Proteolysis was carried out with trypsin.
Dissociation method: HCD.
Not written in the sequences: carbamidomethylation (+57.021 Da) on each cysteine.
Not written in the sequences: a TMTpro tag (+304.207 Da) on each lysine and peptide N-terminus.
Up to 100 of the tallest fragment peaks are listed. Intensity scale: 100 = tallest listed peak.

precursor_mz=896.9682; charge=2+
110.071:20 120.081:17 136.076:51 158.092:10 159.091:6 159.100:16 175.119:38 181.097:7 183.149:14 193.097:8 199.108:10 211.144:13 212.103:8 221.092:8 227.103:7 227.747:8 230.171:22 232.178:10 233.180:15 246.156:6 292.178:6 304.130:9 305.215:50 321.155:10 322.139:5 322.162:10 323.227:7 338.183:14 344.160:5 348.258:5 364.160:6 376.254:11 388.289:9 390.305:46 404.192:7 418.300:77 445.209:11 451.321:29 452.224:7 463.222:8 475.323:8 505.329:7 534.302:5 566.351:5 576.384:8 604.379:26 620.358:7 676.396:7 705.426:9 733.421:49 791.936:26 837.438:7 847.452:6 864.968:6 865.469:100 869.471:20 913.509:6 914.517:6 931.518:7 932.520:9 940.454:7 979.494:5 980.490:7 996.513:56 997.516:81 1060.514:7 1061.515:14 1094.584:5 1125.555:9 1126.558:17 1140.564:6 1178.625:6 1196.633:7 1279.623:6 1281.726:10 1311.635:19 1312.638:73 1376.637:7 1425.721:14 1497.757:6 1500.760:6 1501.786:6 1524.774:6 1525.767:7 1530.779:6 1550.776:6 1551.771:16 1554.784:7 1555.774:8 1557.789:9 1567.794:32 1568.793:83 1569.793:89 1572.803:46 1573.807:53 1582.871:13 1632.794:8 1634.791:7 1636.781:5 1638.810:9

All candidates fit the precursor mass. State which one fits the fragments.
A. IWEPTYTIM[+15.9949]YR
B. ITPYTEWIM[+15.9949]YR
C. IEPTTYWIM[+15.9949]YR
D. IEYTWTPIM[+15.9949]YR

Option A. b and y ions that find a matching peak: 8 for A, 3 for B, 3 for C and 4 for D.

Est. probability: 0.99
What each peak is: 136.08 is imm Y; 158.09 is y1-NH3; 159.09 is imm W; 175.12 is y1; 305.22 is intact tag; 321.16 is y2-NH3; 338.18 is y2; 390.31 is a1; 418.30 is b1; 463.22 is int. PTYT; 534.30 is y4-CH4SO; 576.38 is a2; 604.38 is b2; 705.43 is a3; 733.42 is b3; 864.97 is parent-CH4SO++; 913.51 is b5-H2O; 914.52 is b5-H2O isotope; 931.52 is b5; 996.51 is y8-CH4SO; 1060.51 is y8; 1094.58 is b6; 1125.56 is y9-CH4SO; 1311.64 is y10-CH4SO